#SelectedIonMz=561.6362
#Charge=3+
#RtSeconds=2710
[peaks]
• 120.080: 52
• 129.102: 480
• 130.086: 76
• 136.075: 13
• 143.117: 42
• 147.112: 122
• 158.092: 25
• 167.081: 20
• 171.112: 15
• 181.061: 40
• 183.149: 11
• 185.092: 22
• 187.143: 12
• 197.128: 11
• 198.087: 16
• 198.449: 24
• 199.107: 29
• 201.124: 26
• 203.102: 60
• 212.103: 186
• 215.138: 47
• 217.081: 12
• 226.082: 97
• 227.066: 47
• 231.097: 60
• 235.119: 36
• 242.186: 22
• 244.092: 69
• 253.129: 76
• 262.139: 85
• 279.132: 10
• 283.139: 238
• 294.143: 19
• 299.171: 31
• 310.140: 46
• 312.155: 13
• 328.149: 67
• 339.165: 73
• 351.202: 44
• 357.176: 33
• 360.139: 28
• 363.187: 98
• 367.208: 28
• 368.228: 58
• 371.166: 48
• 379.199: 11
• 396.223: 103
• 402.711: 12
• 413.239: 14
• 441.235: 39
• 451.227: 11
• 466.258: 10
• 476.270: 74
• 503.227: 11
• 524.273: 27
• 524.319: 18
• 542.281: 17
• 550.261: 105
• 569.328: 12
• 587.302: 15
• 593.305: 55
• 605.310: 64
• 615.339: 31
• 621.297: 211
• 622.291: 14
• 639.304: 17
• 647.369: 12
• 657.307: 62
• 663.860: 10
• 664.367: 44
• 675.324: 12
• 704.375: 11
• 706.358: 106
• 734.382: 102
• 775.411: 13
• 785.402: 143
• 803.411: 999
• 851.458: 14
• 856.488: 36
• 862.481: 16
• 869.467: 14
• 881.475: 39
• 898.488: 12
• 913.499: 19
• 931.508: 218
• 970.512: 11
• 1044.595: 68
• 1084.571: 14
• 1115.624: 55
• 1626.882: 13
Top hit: QDLPNALKPTELTDK, probability 0.99
Modifications: none; Elemental formula: C73H123N19O26; Error: -1.1 ppm; Backbone bonds with an ion: 13 of 14; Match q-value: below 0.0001
Peaks accounted for:
y7 803.411
y1-H2O 129.102
internal-PNA 283.139
y8 931.508
b6-H2O 621.297
internal-PN 212.103
y7-H2O 785.402
y1 147.112
y6 706.358
b5-H2O 550.261
internal-LPNA 396.223
b7-H2O 734.382
y3 363.187
b2-H2O 226.082
y2 262.139
y1-NH3 130.086
y4 476.270
b3-H2O 339.165
b2 244.092
y9 1044.595
internal-PTE 328.149
y5 605.310
internal-PTELTD 657.307
internal-TE 231.097
internal-TE-CO 203.102
y10 1115.624
b2-NH3 227.066
internal-LT 215.138
internal-PTE-H2O 310.140
internal-PTEL 441.235
b3 357.176
y11++ 615.339
internal-NAL 299.171
internal-PT 199.107
internal-LK 242.186
y8-H2O 913.499
internal-PNALK 524.319
internal-PTELT 542.281
b6 639.304
b8-H2O 862.481
y5-H2O 587.302
internal-PT-CO 171.112
internal-LT-CO 187.143
internal-TD 217.081
internal-LT-H2O 197.128
y12++ 663.860
y8++ 466.258

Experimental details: The specimen is from Schistosoma mansoni. Proteins were subjected to digestion with trypsin. Spectra from Q Exactive HF.